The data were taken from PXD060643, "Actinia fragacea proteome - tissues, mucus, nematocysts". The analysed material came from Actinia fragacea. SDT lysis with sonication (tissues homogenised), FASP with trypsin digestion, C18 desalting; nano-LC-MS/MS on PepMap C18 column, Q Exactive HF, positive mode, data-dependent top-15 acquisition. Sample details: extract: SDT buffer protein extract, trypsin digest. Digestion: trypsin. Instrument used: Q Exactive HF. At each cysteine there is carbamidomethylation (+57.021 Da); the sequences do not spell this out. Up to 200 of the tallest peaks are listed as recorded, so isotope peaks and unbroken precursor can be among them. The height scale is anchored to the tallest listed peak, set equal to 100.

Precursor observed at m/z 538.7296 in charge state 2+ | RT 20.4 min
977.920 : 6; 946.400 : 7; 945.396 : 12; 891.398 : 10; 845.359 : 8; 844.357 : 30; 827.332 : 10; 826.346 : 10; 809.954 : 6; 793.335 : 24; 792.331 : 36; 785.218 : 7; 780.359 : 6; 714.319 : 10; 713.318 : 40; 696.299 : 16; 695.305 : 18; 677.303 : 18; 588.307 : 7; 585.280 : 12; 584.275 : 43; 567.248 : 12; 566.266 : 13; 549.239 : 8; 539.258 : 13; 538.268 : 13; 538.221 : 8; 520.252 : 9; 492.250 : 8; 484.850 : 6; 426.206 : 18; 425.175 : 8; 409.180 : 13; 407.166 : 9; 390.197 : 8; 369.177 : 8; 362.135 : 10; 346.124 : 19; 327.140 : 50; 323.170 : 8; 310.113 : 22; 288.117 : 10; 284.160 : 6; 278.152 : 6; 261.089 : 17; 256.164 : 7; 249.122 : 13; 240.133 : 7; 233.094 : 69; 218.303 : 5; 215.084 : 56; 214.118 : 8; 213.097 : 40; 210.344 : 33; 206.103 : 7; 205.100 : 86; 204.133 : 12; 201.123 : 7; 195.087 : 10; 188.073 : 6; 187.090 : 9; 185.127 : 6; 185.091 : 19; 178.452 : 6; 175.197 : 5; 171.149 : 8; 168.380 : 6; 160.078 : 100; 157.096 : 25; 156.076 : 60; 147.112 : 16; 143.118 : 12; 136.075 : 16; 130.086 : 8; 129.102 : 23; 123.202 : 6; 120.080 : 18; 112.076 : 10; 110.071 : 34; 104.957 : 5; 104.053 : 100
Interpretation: MTMEGTVNGH [0.99]
Modified residues: none
Calculated mass: 1075.4427 Da
Precursor mass error: +1.8 ppm
Matched intensity: 57%
Backbone bonds with an ion: 8 of 9
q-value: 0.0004
Peak assignments: 104.053 = imm M | 110.071 = imm H | 156.076 = y1 | 195.087 = y2-H2O | 201.123 = internal-TV | 205.100 = a2 | 206.103 = a2 isotope | 213.097 = y2 | 214.118 = internal-VN | 215.084 = b2-H2O | 233.094 = b2 | 261.089 = internal-ME | 288.117 = internal-EGT | 310.113 = y3-NH3 | 327.140 = y3 | 346.124 = b3-H2O | 362.135 = internal-TME | 409.180 = y4-NH3 | 426.206 = y4 | 566.266 = y6-H2O | 567.248 = y6-NH3 | 584.275 = y6 | 585.280 = y6 isotope | 695.305 = y7-H2O | 713.318 = y7 | 714.319 = y7 isotope | 826.346 = y8-H2O | 827.332 = y8-NH3 | 844.357 = y8 | 845.359 = y8 isotope | 945.396 = y9 | 946.400 = y9 isotope